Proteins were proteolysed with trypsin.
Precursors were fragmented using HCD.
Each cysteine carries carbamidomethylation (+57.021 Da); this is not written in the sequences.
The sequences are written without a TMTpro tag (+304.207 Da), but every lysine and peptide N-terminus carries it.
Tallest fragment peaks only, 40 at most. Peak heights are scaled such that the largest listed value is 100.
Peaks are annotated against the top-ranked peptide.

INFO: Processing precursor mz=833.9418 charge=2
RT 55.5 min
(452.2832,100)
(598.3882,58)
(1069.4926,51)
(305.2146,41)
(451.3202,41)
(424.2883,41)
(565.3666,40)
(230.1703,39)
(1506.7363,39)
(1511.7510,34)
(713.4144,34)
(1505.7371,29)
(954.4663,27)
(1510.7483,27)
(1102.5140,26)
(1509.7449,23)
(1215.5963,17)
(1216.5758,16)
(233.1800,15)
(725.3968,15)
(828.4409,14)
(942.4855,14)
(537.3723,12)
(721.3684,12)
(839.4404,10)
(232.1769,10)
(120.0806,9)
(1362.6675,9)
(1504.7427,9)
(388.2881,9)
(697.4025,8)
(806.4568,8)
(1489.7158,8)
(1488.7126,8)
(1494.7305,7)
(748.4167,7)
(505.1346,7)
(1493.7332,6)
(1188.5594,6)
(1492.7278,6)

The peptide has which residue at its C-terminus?
K, lysine.

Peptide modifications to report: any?
None.

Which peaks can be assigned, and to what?
* 451.3202 = y1+ +K
* 598.3882 = y2+ +F
* 713.4144 = y3+ +D
* 828.4409 = y4+ +D
* 942.4855 = y5+ +N
* 1102.5140 = y6+ +C
* 1215.5963 = y7+ +I
* 452.2832 = b1+ +F
* 565.3666 = b2+ +I
* 725.3968 = b3+ +C
* 839.4404 = b4+ +N
* 954.4663 = b5+ +D
* 1069.4926 = b6+ +D
* 424.2883 = a1+
* 537.3723 = a2+
* 697.4025 = a3+
* 505.1346 = internal CNDD
* 120.0806 = imm F
* 305.2146 = cleaved tag

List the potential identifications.
FICNDDFK (prob. 99%)